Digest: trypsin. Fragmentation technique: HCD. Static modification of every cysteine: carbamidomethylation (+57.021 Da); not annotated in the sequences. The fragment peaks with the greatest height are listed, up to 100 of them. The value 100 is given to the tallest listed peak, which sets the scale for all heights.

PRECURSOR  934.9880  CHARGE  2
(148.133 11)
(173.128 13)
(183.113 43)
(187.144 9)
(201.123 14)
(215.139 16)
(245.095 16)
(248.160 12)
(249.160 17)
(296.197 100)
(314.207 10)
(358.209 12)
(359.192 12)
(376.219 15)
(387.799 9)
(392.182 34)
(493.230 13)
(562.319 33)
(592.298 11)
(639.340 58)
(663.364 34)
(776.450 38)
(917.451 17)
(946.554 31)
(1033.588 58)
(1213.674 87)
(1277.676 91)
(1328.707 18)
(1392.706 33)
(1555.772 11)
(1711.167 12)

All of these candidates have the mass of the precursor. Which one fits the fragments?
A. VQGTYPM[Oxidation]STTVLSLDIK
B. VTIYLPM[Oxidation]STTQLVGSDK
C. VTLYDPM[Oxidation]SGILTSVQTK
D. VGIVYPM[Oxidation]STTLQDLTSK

Best fit: C

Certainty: firm, 99%
Peak labels: a2 at 173.13, b2-H2O at 183.11, int TL-CO at 187.14, b2 at 201.12, int TL at 215.14, int PM[Oxidation] at 245.10, y2 at 248.16, b3-H2O at 296.20, b3 at 314.21, y3-H2O at 358.21, y3-NH3 at 359.19, y3 at 376.22, int LYD at 392.18, int TLYD at 493.23, y5 at 562.32, b5 at 592.30, y12^2+ at 639.34, y6 at 663.36, y7 at 776.45, y9 at 946.55, y10 at 1033.59, y12-CH4SO at 1213.67, y12 at 1277.68, y13-CH4SO at 1328.71, y13 at 1392.71, y14 at 1555.77